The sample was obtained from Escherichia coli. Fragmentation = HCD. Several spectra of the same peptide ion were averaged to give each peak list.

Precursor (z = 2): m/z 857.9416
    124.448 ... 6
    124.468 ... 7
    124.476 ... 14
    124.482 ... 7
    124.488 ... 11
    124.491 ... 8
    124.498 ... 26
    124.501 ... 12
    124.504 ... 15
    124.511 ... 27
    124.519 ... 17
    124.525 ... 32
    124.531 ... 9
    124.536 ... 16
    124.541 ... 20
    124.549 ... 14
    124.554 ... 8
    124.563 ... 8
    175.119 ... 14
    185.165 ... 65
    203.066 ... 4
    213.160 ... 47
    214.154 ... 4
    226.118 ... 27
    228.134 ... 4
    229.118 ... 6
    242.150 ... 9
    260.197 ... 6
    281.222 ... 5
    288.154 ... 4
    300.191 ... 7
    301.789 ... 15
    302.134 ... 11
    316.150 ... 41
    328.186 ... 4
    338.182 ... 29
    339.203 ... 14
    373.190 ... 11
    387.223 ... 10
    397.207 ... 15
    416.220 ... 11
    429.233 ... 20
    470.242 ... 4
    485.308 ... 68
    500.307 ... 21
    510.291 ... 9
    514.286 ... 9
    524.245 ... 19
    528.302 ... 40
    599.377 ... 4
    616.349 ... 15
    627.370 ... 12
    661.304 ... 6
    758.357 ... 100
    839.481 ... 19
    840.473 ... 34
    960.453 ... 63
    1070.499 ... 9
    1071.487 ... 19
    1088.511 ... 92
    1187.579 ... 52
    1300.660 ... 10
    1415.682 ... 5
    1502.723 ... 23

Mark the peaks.
175.119 (y1) | 185.165 (a2) | 203.066 (SD internal) | 213.160 (b2) | 228.134 (VQ internal) | 229.118 (DL internal) | 300.191 (b3) | 302.134 (VSD internal) | 316.150 (SDL internal) | 328.186 (DLV internal) | 338.182 (y2) | 397.207 (b4-H2O) | 500.307 (a5) | 510.291 (b5-H2O) | 524.245 (y4) | 528.302 (b5) | 599.377 (a6) | 627.370 (b6) | 661.304 (y5) | 758.357 (y6) | 960.453 (y8) | 1070.499 (y9-H2O) | 1071.487 (y9-NH3) | 1088.511 (y9) | 1187.579 (y10) | 1300.660 (y11) | 1415.682 (y12) | 1502.723 (y13)

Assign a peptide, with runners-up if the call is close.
{"LVSDLVQTTPHGEYR": 0.99}

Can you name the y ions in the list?
y1, y2, y4, y5, y6, y8, y9, y10, y11, y12 and y13.

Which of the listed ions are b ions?
b2, b3, b5 and b6.